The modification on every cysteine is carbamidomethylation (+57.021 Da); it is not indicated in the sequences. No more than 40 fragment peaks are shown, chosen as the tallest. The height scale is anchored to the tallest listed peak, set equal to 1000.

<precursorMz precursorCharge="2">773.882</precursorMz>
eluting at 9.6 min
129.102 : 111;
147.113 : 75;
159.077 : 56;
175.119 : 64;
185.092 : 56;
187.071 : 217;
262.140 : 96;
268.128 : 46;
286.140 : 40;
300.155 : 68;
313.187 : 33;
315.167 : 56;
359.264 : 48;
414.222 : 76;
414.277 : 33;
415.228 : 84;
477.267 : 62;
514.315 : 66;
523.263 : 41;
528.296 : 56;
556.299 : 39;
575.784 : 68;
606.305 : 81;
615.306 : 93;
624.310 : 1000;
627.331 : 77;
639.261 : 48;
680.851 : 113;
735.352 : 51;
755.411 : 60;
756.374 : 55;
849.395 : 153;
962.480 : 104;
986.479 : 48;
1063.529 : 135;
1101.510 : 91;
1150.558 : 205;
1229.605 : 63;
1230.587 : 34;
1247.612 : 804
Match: GEIPSTLNEESKDK (99%)
Monoisotopic mass: 1545.7522 Da | Intensity explained: 80% | Bonds covered: 11 of 13 | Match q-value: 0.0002 | From protein: Heat shock protein 26 (HSP26, P15992) | Protein positions: 134-147 | Neutral mass: 1545.749 Da | Peptide ends: one end was not made by the enzyme | Order not shown by the fragments: G1-E2, S11-K12
What each peak is: 147.113 (y_1) | 262.140 (y_2) | 477.267 (y_4) | 606.305 (y_5) | 735.352 (y_6) | 849.395 (y_7) | 962.480 (y_8) | 1063.529 (y_9) | 1150.558 (y_10) | 575.784 (y_10^2) | 1247.612 (y_11) | 624.310 (y_11^2) | 680.851 (y_12^2) | 187.071 (b_2) | 300.155 (b_3) | 129.102 (y_1-H2O) | 523.263 (y_9-H2O^2) | 1229.605 (y_11-H2O) | 1230.587 (y_11-NH3) | 615.306 (y_11-H2O^2) | 159.077 (a_2) | 185.092 (PS internal) | 268.128 (PST-H2O internal) | 286.140 (PST internal)

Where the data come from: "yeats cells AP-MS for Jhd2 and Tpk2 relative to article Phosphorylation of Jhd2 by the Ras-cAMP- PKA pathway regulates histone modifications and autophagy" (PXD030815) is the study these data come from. Sample species: Saccharomyces cerevisiae. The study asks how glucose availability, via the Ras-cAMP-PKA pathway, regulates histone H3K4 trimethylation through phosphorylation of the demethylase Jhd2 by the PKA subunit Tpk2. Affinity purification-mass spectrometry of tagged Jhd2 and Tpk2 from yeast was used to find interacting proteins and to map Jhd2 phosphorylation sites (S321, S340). Sample conditions: material: affinity-purified protein complexes from cell lysate; medium: YPD rich medium; time: grown to OD600 1.0; extract: anti-FLAG or IgG bead affinity purification, on-bead trypsin digest. The enzyme used for digestion was trypsin. Measured on Q Exactive HF (HCD).